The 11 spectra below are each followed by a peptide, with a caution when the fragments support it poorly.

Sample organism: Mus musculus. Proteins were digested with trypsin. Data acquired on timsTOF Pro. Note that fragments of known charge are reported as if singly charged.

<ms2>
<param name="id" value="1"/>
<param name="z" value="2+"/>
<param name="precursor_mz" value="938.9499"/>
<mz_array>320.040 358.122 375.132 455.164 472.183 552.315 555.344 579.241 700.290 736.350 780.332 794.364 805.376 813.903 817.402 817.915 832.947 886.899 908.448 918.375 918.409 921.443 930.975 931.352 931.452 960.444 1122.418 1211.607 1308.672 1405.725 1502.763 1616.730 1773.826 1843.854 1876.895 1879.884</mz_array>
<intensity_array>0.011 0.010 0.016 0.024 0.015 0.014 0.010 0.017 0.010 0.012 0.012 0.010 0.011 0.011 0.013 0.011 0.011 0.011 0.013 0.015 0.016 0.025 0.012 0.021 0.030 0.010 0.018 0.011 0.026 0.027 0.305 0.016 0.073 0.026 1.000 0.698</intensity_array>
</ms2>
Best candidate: QDMPPPGGYGPIDYK(hib)R
Posterior probability: 35%
Alternative assignments: none close
Ion assignments:
mz,ion
1876.895,parent
1502.763,y13
1405.725,y12
1308.672,y11
455.164,b4-NH3
375.132,b3
472.183,b4
552.315,y3
817.402,y14++
780.332,b8
1211.607,y10

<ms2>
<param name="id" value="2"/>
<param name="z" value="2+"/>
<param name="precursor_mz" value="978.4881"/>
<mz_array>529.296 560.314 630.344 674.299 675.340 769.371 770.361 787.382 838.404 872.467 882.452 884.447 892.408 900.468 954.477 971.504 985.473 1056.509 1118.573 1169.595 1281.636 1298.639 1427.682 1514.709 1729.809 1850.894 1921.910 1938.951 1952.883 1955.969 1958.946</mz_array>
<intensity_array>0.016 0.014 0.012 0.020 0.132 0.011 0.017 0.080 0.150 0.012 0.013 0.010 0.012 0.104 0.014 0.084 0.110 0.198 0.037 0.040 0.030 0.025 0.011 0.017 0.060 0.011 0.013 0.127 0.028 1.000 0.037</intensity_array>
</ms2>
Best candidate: LITNSEEIAFYN(deam)GNK(hib)R
Posterior probability: 40%
Alternative assignments: none close
Ion assignments:
mz,ion
1955.969,parent
1056.509,y8
838.404,y6
675.340,y5
985.473,y7
900.468,b8
971.504,b9
787.382,b7
1729.809,y14
1169.595,y9
1118.573,b10
1281.636,b11
1298.639,y10
770.361,b7-NH3
1514.709,y12
529.296,b5
560.314,y4
954.477,b9-NH3
882.452,b8-H2O
872.467,a8
1427.682,y11
769.371,b7-H2O

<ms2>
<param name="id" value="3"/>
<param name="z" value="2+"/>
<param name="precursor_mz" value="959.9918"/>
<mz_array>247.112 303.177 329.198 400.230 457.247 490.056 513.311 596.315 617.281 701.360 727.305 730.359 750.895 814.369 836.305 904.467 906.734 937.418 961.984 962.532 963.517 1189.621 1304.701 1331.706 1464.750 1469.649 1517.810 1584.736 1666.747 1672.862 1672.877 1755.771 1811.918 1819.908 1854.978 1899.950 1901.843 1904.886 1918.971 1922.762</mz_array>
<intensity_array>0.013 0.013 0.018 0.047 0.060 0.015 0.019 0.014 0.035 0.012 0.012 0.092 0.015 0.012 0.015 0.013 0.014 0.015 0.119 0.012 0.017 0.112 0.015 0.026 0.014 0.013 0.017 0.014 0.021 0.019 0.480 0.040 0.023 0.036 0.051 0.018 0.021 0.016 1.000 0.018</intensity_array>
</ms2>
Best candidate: VM(ox)PIC(cam)LPSK(hib)DYIAPGR
Posterior probability: 85%
Alternative assignments: none close
Monoisotopic mass: 1917.9692 Da; Organism: Mus musculus
Ion assignments:
mz,ion
1918.971,parent
1672.877,y14
1189.621,y10
730.359,b6
457.247,b4
400.230,y4
1819.908,y15
617.281,b5
513.311,y5
329.198,y3
247.112,b2

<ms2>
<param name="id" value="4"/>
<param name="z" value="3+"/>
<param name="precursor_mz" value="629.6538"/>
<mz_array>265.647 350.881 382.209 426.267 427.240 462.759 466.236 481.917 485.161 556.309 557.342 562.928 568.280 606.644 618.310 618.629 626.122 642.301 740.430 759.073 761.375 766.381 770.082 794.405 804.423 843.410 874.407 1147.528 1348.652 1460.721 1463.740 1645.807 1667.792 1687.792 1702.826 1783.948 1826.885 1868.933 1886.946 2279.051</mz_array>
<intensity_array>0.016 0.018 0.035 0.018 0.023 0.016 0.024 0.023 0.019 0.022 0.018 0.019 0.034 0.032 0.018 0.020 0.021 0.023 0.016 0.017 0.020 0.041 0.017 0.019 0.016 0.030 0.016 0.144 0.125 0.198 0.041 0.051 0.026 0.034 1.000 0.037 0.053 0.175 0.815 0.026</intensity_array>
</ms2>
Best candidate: AIGNALK(lac)SWNETFHAR
Posterior probability: 40%
Alternative assignments: none close
Ion assignments:
mz,ion
1702.826,y14
1886.946,parent
1460.721,y11
1147.528,y9
1645.807,y13
766.381,y12++
568.280,y14+++
843.410,y14-NH3++
740.430,b7
874.407,y7
265.647,y4++

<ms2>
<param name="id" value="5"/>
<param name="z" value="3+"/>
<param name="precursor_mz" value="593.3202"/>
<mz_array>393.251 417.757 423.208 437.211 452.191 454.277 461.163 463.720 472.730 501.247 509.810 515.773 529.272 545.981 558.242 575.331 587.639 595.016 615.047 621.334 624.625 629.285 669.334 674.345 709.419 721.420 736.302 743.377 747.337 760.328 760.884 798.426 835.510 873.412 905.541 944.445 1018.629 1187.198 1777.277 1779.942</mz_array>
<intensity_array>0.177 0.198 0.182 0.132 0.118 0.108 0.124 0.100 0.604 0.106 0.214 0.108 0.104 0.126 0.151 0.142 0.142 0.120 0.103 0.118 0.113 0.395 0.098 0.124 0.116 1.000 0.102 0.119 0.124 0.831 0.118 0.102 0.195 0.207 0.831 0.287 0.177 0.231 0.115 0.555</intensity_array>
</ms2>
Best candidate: GKNEAEMLAINK(hib)VFK
Posterior probability: 35%
Alternative assignments: GKNEAEMLAINKVFK(hib) 5%
Localization is not certain.
Ion assignments (best match):
mz,ion
721.420,y5
760.328,b7
905.541,y7
472.730,b9++
629.285,b6
944.445,b9
509.810,y8++
873.412,b8
417.757,y6++
1018.629,y8
393.251,y3
587.639,parent-NH3+++
575.331,y9++
437.211,b8++
529.272,b10++
463.720,b9-H2O++

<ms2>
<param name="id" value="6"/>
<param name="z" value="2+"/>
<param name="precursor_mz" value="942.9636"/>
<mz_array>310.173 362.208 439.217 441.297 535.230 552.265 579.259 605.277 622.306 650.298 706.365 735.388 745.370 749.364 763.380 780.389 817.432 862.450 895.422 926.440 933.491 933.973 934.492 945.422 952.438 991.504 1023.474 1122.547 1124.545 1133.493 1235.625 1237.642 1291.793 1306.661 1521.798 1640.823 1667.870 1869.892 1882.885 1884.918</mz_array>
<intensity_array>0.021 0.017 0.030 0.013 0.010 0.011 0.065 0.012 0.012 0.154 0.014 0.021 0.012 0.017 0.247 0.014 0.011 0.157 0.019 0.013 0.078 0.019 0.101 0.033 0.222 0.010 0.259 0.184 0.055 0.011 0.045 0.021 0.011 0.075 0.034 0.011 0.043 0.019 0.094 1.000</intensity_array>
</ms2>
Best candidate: GC(cam)FK(hib)AIVAGDQNVEYK
Posterior probability: 90%
Alternative assignments: none close
Monoisotopic mass: 1883.9087 Da; Organism: Mus musculus
Ion assignments:
mz,ion
1884.918,parent
1023.474,y9
763.380,b6
952.438,y8
1122.547,y10
862.450,b7
650.298,b5
933.491,b8
1306.661,y12
579.259,b4
1235.625,y11
1667.870,y14
439.217,y3
310.173,y2
735.388,a6
895.422,y7
362.208,FK(hib) internal
780.389,y6
622.306,a5
745.370,b6-H2O

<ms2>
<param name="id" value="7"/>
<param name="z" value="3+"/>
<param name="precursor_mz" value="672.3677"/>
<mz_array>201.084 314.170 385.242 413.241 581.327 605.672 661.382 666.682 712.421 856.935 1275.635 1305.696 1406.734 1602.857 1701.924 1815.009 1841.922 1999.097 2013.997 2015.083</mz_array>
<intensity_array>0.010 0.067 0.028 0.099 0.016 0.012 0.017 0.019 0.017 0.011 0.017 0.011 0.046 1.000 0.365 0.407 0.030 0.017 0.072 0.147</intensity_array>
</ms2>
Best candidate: AEIVPVTTTVLDDKGDK(hib)K
Posterior probability: 20%
Alternative assignments: AEIVPVTTTVLDDK(hib)GDKK 20%
Localization is not certain.
Ion assignments (best match):
mz,ion
1602.857,y14
1815.009,y16
1701.924,y15
2015.083,parent
413.241,b4
314.170,b3
1406.734,y12
385.242,a4
661.382,y5
605.672,y16+++
1305.696,y11
201.084,b2

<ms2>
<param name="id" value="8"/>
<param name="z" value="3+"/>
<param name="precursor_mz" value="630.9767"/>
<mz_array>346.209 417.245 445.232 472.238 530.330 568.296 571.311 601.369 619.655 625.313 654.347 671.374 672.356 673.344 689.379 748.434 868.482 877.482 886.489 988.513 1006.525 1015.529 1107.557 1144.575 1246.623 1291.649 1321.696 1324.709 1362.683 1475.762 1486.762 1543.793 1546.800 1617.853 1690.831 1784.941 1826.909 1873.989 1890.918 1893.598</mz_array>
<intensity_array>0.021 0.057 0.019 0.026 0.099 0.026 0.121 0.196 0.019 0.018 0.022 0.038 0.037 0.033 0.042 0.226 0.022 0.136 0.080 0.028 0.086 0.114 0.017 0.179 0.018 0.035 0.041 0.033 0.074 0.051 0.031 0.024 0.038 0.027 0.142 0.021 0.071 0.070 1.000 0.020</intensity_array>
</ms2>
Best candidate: no reliable match

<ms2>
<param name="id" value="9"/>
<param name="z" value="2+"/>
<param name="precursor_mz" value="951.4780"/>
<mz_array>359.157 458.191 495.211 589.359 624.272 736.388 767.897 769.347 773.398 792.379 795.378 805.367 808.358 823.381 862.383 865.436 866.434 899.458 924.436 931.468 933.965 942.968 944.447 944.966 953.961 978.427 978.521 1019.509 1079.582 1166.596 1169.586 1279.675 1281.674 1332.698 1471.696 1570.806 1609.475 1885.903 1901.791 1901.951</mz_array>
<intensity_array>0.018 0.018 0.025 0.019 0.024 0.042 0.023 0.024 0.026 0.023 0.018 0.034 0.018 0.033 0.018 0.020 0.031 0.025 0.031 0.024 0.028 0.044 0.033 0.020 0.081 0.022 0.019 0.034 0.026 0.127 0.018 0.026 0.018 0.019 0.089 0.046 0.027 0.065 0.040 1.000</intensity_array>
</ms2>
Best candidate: TTEYQLSTLEM(ox)K(hib)DIK
Posterior probability: 85%
Alternative assignments: none close
Monoisotopic mass: 1900.9340 Da; Organism: Mus musculus
Ion assignments:
mz,ion
1901.951,parent
1166.596,y9
1570.806,y12
942.968,parent-NH3++
736.388,y5
805.367,b7-H2O
1019.509,b9-H2O
823.381,b7
924.436,b8
1079.582,y8
1279.675,y10
495.211,b4
865.436,y6
978.521,y7
589.359,y4

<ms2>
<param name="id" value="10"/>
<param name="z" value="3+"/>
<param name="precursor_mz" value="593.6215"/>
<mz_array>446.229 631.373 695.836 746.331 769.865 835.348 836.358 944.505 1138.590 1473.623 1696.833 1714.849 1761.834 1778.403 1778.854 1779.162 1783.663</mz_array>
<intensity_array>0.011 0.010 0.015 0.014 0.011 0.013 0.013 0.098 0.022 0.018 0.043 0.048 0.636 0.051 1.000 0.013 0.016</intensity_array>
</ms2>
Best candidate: QLM(ox)HN(deam)GHPSEK(hib)EIR
Posterior probability: 40%
Alternative assignments: none close
Ion assignments:
mz,ion
1778.854,parent
944.505,y7
1138.590,y9
1473.623,b12-H2O
695.836,y11++
746.331,b12++
836.358,b7 13C
835.348,b7
631.373,y4

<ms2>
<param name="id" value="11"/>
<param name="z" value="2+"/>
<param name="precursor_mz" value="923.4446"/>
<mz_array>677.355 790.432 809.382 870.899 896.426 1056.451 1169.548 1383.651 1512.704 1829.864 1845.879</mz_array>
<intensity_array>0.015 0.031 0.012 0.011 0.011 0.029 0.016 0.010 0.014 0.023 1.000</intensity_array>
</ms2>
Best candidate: SFVEK(hib)LC(cam)SEQGNHPK
Posterior probability: 40%
Alternative assignments: none close
Ion assignments:
mz,ion
1845.879,parent
790.432,b6
1056.451,y9
1169.548,y10
677.355,b5
1512.704,y12
809.382,y7
896.426,y8
1383.651,y11